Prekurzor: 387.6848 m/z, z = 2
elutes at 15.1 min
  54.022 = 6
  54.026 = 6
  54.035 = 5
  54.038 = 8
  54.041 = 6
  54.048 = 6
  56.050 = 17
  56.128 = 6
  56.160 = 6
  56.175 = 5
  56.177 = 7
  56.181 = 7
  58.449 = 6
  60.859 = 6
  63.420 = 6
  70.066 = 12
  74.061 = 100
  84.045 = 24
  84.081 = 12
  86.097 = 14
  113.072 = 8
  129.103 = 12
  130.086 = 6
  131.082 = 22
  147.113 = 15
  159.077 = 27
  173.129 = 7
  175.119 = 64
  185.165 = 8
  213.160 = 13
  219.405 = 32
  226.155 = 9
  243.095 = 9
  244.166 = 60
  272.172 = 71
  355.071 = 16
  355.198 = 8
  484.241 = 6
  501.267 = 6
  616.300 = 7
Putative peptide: TGDQEPK
ID confidence: confident
Mods: none
Formula: C31H51N9O14
Precursor error: -0.6 ppm
Matched intensity: 49%
Backbone bonds with an ion: 4 of 6
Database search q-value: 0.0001
Source protein: Eukaryotic translation initiation factor 3 subunit D-1 (eIF3d1, Q9VCK0)
Location: 336-342
Organism: Drosophila melanogaster
Ions assigned:
  54.022 = 6 <n/a>
  54.026 = 6 <n/a>
  54.035 = 5 <n/a>
  54.038 = 8 <n/a>
  54.041 = 6 <n/a>
  54.048 = 6 <n/a>
  56.050 = 17 <n/a>
  56.128 = 6 <n/a>
  56.160 = 6 <n/a>
  56.175 = 5 <n/a>
  56.177 = 7 <n/a>
  56.181 = 7 <n/a>
  58.449 = 6 <n/a>
  60.859 = 6 <n/a>
  63.420 = 6 <n/a>
  70.066 = 12 <imm(P)>
  74.061 = 100 <a1>
  84.045 = 24 <imm(E-18)>
  84.081 = 12 <imm(K-17)>
  86.097 = 14 <n/a>
  113.072 = 8 <n/a>
  129.103 = 12 <y1-18>
  130.086 = 6 <y1-17>
  131.082 = 22 <a2>
  147.113 = 15 <y1>
  159.077 = 27 <b2>
  173.129 = 7 <n/a>
  175.119 = 64 <n/a>
  185.165 = 8 <n/a>
  213.160 = 13 <n/a>
  219.405 = 32 <n/a>
  226.155 = 9 <y2-18>
  243.095 = 9 <n/a>
  244.166 = 60 <y2>
  272.172 = 71 <n/a>
  355.071 = 16 <n/a>
  355.198 = 8 <y3-18>
  484.241 = 6 <y4-17>
  501.267 = 6 <y4>
  616.300 = 7 <y5>

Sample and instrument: Sampled organism(s): Drosophila melanogaster. The peptides result from digestion with trypsin. Instrument and fragmentation method: Q Exactive HF, HCD.